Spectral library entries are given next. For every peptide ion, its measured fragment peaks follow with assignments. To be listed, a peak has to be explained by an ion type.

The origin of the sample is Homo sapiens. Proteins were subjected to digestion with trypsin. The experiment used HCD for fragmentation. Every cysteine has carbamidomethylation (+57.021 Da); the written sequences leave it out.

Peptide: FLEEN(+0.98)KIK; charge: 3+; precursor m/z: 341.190
    120.081/9999 immonium F
    129.102/2588 y1-18
    130.086/1080 y1-17
    147.113/1122 y1
    186.136/255 y3-17^2+
    215.139/1693 internal LE-28
    233.164/2110 a2
    242.185/292 y2-18
    243.133/784 internal LE
    243.649/121 y4-17^2+
    244.129/716 internal N(+0.98)K
    252.163/251 y4^2+
    260.196/855 y2
    261.159/273 b2
    307.677/145 y5-18^2+
    357.212/275 internal N(+0.98)KI
    370.280/194 y3-18
    372.199/1509 y6-18^2+
    388.291/603 y3
    437.747/334 y7^2+
    486.252/466 internal EN(+0.98)KI
    502.214/147 internal EEN(+0.98)K
    503.318/586 y4
    614.350/561 y5-18
    632.360/1374 y5
    743.393/417 y6-18
    761.401/967 y6
Confidence: 0.99

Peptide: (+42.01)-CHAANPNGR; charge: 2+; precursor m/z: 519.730
    110.071/886 immonium H
    112.087/227 immonium R-17
    158.093/541 y1-17
    175.054/688 a1
    175.119/1763 y1
    181.109/291 internal HA-28
    209.104/727 internal HA
    212.103/441 internal NP
    232.140/373 y2
    312.113/368 a2
    322.097/1092 b2-18
    340.108/1203 b2
    393.134/782 b3-18
    411.146/286 b3
    418.710/1919 y8^2+
    426.210/876 y4-17
    443.236/2162 y4
    464.173/243 b4-18
    510.725/1093 p-18^2+
    540.253/583 y5-17
    557.279/1658 y5
    578.216/230 b5-18
    611.293/204 y6-17
    628.317/4187 y6
    682.325/324 y7-17
    699.354/9999 y7
    836.414/681 y8
Confidence: 0.99

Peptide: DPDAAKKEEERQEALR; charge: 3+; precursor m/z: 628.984
    175.119/420 y1
    185.091/462 a2
    213.087/605 b2
    284.124/142 internal PDA
    328.113/390 b3
    355.159/108 internal PDAA
    386.724/261 y6^2+
    399.150/366 b4
    451.247/1172 y7^2+
    470.189/264 b5
    515.768/149 y8^2+
    519.950/1029 y13^3+
    558.293/632 y14^3+
    580.287/559 y9^2+
    590.643/9999 y15^3+
    622.980/697 p-18^3+
    623.312/1388 p-17^3+
    644.336/1451 y10^2+
    708.386/776 y11^2+
    708.888/806 y11^2+ M+1
    743.901/1210 y12^2+
    744.401/1326 y12^2+ M+1
    779.421/1719 y13^2+
    836.933/1344 y14^2+
    855.919/106 b15^2+
Confidence: 0.99